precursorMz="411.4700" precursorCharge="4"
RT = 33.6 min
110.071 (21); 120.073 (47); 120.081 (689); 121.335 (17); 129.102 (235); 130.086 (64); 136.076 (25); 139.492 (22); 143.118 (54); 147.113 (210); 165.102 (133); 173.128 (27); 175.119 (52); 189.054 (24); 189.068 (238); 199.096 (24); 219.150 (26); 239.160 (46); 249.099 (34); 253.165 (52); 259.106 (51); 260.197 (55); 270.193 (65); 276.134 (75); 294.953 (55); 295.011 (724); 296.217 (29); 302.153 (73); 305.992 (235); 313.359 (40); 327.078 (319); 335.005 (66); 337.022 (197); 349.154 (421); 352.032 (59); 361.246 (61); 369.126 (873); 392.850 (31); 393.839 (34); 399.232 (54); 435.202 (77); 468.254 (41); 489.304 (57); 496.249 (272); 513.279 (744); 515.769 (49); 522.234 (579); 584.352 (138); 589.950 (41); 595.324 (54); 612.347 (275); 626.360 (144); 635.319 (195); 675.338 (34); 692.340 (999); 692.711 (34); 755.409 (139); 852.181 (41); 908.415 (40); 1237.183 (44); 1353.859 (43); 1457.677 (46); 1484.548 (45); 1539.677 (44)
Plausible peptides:
  LRENVFQ[Deamidated]EHQTLK: 0.80
  LRENVFQEHQTLK selected as M+1: 0.20
Taxon: Homo sapiens
Annotated peaks under the best match:
110.071 → Imm-H
120.081 → Imm-F
129.102 → y1-H2O
130.086 → y1-NH3
147.113 → y1
253.165 → b2-NH3
260.197 → y2
270.193 → b2
361.246 → y3
399.232 → b3
489.304 → y4
496.249 → b4-NH3
513.279 → b4
584.352 → a5
595.324 → b5-NH3
612.347 → b5
626.360 → y5
692.340 → b11++
755.409 → y6

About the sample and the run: The specimen is from Homo sapiens. For digestion, trypsin was used. Which fragmentation method? HCD.